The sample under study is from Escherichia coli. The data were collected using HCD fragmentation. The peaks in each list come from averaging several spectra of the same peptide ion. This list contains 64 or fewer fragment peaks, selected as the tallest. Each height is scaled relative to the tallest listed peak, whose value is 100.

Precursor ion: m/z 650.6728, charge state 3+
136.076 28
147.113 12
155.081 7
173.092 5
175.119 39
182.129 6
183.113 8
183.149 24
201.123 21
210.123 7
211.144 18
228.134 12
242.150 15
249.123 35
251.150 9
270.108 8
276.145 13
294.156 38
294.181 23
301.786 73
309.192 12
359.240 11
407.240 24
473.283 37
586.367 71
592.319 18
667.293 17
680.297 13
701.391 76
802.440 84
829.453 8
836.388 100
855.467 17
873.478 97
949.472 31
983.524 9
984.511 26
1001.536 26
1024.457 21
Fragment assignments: y1 (175.12), y3 (359.24), y4 (473.28), y5 (586.37), y6 (701.39), y7 (802.44), y8 (873.48), y9 (1001.54), b3 (294.16), b4 (407.24), b6 (592.32), b8 (836.39), b9 (949.47), y8-H2O (855.47), y9-H2O (983.52), y9-NH3 (984.51), b3-H2O (276.15), internal AT-H2O (155.08), internal AT (173.09), internal LN (228.13), internal LQ (242.15), internal HL (251.15)
Top hit: GVHLGQEDLQATDLNAIR [secure, 99%]
Formula: C82H136N26O29; Monoisotopic mass: 1948.9967 Da; Matched intensity: 70%; Organism: Escherichia coli; Residues the ladder does not order: G1-H3, G5-Q6, E7-D8, A16-I17